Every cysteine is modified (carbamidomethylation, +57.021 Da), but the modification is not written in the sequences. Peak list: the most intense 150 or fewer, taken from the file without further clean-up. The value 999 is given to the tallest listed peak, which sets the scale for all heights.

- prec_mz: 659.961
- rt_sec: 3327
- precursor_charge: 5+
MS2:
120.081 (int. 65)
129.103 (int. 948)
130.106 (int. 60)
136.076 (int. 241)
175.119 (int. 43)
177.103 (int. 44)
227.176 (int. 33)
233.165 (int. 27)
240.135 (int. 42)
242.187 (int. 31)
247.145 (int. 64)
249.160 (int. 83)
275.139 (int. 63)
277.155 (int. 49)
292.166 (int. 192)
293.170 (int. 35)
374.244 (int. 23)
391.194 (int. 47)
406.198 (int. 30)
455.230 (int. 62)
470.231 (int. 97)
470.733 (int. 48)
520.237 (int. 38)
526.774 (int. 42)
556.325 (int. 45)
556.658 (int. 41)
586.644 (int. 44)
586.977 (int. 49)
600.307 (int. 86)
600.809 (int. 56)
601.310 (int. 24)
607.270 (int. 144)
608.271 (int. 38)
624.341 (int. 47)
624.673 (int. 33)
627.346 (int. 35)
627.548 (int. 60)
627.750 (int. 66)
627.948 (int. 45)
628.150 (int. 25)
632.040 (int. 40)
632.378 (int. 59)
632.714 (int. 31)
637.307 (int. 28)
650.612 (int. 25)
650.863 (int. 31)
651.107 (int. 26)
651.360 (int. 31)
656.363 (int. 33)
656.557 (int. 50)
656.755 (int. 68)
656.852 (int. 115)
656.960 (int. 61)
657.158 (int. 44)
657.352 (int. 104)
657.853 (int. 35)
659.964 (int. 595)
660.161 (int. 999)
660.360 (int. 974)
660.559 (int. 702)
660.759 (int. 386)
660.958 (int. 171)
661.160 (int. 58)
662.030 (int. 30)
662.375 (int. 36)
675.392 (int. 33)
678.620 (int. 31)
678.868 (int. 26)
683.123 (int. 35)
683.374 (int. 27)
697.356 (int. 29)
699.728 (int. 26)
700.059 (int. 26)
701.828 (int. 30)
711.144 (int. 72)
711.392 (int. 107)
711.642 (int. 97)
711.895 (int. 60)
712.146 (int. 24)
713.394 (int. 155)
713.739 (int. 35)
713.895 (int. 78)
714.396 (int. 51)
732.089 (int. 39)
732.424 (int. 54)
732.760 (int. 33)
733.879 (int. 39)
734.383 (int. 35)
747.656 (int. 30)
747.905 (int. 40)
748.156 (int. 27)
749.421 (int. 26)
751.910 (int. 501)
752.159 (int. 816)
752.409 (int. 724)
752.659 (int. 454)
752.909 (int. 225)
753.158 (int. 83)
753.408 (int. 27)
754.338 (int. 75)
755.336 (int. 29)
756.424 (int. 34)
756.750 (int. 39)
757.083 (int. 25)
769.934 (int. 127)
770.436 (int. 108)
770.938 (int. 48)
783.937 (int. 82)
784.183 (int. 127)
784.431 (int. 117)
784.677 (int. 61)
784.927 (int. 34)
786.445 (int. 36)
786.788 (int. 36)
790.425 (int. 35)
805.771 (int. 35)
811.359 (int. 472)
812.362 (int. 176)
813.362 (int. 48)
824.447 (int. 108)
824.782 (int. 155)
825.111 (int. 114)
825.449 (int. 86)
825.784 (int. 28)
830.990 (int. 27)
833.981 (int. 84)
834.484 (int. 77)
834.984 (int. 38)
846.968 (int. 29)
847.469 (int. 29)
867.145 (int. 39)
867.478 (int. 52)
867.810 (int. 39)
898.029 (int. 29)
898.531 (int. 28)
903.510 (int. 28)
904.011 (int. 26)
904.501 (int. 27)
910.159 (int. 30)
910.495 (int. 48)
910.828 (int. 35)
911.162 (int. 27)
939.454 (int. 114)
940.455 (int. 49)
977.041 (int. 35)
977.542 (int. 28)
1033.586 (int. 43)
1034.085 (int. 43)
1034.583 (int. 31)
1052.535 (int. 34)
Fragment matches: y1 +R (175.119) | y3 +SE (391.194) | y4 +E (520.237) | y5 +S (607.270) | y6 +F (754.338) | y7 +G (811.359) | y8 +K (939.454) | y8++ (470.231) | y9 +L (1052.535) | y9++ (526.774) | y10++ +F (600.307) | y11++ +L (656.852) | y12++ +L (713.394) | y13++ +L (769.934) | y14++ +K (833.981) | y14+++ (556.325) | y15++ +K (898.029) | y16+++ +V (632.040) | y21+++ (824.447) | y22+++ +K (867.145) | y23+++ +E (910.159) | y26^5 +KYL (627.346) | b2 +YK (292.166) | b3 +Y (455.230) | b5 +LE (697.356) | b10++ (637.307) | b11++ +E (701.828) | b14+++ +VKK (586.644) | b15+++ +L (624.341) | b16+++ +L (662.030) | b17+++ +L (699.728) | b19+++ +FL (786.445) | b2-NH3 (275.139) | precursor-H2O^5 (656.363) | precursor-NH3^5 (656.557) | precursor^5 (659.964) | internal-LLF (374.244) | internal-YLE (406.198) | imm. F (120.081) | imm. Y (136.076) | b2 isotope (293.170) | y8++ isotope (470.733) | y14+++ isotope (556.658) | b14+++ isotope (586.977) | y10++ isotope (600.809) | y10++ 2nd isotope (601.310) | y5 isotope (608.271) | b15+++ isotope (624.673) | y26^5 isotope (627.548) | y26^5 2nd isotope (627.750) | y26^5 3rd isotope (627.948) | y16+++ isotope (632.378) | y16+++ 2nd isotope (632.714) | precursor-NH3^5 isotope (656.755) | precursor-NH3^5 2nd isotope (656.960) | precursor-NH3^5 3rd isotope (657.158) | y11++ isotope (657.352) | y11++ 2nd isotope (657.853) | precursor^5 isotope (660.161) | precursor^5 2nd isotope (660.360) | precursor^5 3rd isotope (660.559) | b17+++ isotope (700.059) | y12++ isotope (713.895) | y12++ 2nd isotope (714.396) | y6 isotope (755.336) | y13++ isotope (770.436) | y13++ 2nd isotope (770.938) | y7 isotope (812.362) | y7 2nd isotope (813.362) | y21+++ isotope (824.782) | y21+++ 2nd isotope (825.111) | y21+++ 3rd isotope (825.449) | y14++ isotope (834.484) | y14++ 2nd isotope (834.984) | y22+++ isotope (867.478) | y22+++ 2nd isotope (867.810) | y15++ isotope (898.531) | y23+++ isotope (910.495) | y23+++ 2nd isotope (910.828) | y23+++ 3rd isotope (911.162) | y8 isotope (940.455)
Proposed peptide: YKYLEKGFEDEVKKLLLFLKGFSESER (0.99)
PTMs: none
Formula: C155H239N35O44
Backbone bonds with an ion: 22 of 26
Protein: eIF5-mimic protein 2 (BZW1, Q7L1Q6)
Stretches of unproven order: G7-D10, S25-E26

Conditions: Derived from Homo sapiens. Digestion: trypsin. Precursors were fragmented using HCD.